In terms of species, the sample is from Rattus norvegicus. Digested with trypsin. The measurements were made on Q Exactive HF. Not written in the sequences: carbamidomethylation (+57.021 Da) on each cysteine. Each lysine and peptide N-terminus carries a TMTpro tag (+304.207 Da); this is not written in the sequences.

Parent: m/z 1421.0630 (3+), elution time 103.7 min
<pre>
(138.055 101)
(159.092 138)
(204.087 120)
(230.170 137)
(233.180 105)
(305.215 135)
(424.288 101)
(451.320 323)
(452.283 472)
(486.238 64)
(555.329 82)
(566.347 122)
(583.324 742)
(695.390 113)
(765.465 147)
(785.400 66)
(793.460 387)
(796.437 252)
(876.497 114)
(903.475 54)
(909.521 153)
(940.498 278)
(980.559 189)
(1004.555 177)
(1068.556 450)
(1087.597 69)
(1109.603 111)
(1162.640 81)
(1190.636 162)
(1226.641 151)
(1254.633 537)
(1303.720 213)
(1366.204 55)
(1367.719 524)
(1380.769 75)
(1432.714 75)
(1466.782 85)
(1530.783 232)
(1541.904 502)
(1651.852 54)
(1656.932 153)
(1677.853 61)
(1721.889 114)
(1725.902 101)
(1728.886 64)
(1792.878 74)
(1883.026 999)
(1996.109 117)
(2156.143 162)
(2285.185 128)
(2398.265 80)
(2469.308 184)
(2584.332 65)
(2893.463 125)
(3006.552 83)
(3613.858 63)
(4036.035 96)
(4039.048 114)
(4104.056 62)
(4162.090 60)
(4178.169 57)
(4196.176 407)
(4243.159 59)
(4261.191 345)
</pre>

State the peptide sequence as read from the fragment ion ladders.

Precursor neutral mass is 4260.167 Da (m/z 1421.0630, charge state 3+).

y series (read from the C-terminus; start 19.018, water plus a proton):
y1 451.320: +432.302 = K(+304.21)
y2 566.347: +115.027 = D
y3 695.390: +129.043 = E
y4 796.437: +101.047 = T
y5 909.521: +113.084 = L/I
y6 980.559: +71.038 = A
y7 1109.603: +129.044 = E
y8 1541.904: +432.301 = K(+304.21)
y9 1656.932: +115.028 = D
y11 1883.026: +226.094 = perhaps E + P (order unknown)
y12 1996.109: +113.083 = L/I
y13 2156.143: +160.034 = C(+57.02)
y14 2285.185: +129.042 = E
y15 2398.265: +113.080 = L/I
y16 2469.308: +71.043 = A
y17 2584.332: +115.024 = D
Remainder from the last y ion to MH+: 1676.84 = an unresolved gap

b ions: N-terminus first, starting mass one proton (1.007):
b1 452.283: +451.276 = F with the terminal +304.21
b2 583.324: +131.041 = M
b4 793.460: +210.136 = perhaps L/I + P (order unknown)
b5 940.498: +147.038 = M(+15.99)
b6 1068.556: +128.058 = Q
b7 1254.633: +186.077 = W
b8 1367.719: +113.086 = L/I
b9 1530.783: +163.064 = Y
b10 1677.853: +147.070 = F
b11 1792.878: +115.025 = D

Putting the steps together: FM[gap 210.136]M[Oxidation]QWLYFDALECL[gap 226.094]DKEALTEDK. This is not a full sequence. Read L as L or I.

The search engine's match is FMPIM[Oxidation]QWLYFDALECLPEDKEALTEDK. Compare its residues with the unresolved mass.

PI weighs 210.137, for the gap of 210.136.
PE weighs 226.095, for the gap of 226.094.
The whole peptide comes to 4260.165 Da, against 4260.167 measured.

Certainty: 99%
Annotated peaks: 159.092 = imm. W; 305.215 = intact tag; 424.288 = a1; 451.320 = y1; 452.283 = b1; 486.238 = int(PIM[Oxidation]Q); 555.329 = a2; 566.347 = y2; 583.324 = b2; 695.390 = y3; 765.465 = a4; 785.400 = int(PIM[Oxidation]QWL); 793.460 = b4; 796.437 = y4; 876.497 = b5-64; 903.475 = int(PEDKE); 909.521 = y5; 940.498 = b5; 980.559 = y6; 1004.555 = b6-64; 1068.556 = b6; 1109.603 = y7; 1190.636 = y15-18(2+); 1226.641 = y16-17(2+); 1254.633 = b7; 1303.720 = b8-64; 1366.204 = y18(2+); 1367.719 = b8; 1466.782 = b9-64; 1530.783 = b9; 1541.904 = y8; 1656.932 = y9; 1677.853 = b10; 1728.886 = b11-64; 1792.878 = b11; 1883.026 = y11; 1996.109 = y12; 2156.143 = y13; 2285.185 = y14; 2398.265 = y15; 2469.308 = y16; 2584.332 = y17; 4261.191 = precursor